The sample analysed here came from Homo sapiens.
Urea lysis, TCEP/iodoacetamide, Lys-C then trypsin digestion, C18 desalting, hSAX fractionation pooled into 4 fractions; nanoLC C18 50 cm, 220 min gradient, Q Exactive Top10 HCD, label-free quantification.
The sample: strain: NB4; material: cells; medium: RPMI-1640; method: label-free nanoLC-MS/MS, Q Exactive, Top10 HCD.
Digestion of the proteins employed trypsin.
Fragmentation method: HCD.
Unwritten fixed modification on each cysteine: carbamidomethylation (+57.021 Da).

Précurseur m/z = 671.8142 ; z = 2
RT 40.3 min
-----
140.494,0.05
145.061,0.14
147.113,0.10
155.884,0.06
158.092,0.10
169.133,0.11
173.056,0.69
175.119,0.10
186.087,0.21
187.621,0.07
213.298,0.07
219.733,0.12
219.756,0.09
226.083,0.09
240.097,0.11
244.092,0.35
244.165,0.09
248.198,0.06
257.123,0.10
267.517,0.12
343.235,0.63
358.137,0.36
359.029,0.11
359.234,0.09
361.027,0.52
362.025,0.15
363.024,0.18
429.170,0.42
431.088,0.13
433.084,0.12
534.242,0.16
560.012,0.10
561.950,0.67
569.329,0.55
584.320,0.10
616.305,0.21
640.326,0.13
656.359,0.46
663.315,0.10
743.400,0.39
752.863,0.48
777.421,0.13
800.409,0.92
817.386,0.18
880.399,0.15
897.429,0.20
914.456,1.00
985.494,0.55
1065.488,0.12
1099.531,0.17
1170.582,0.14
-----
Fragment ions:
147.113  y1
343.235  y3
569.329  y5
656.359  y6
743.400  y7
800.409  y8
914.456  y9
985.494  y10
1099.531  y11
1170.582  y12
173.056  b1
244.092  b2
358.137  b3
429.170  b4
897.429  y9-NH3
226.083  b2-H2O
145.061  a1
663.315  precursor-NH3++
158.092  internal AN-CO
186.087  internal AN
257.123  internal ANA
Leading candidate: (carb)-EANANGSSPEPVK - almost certain, 99%
PTMs: carbamylation on the N-terminus
Chemical formula: C54H87N17O23
Explained intensity: 62%
Backbone bonds with an ion: 10 of 12
Taxon: Homo sapiens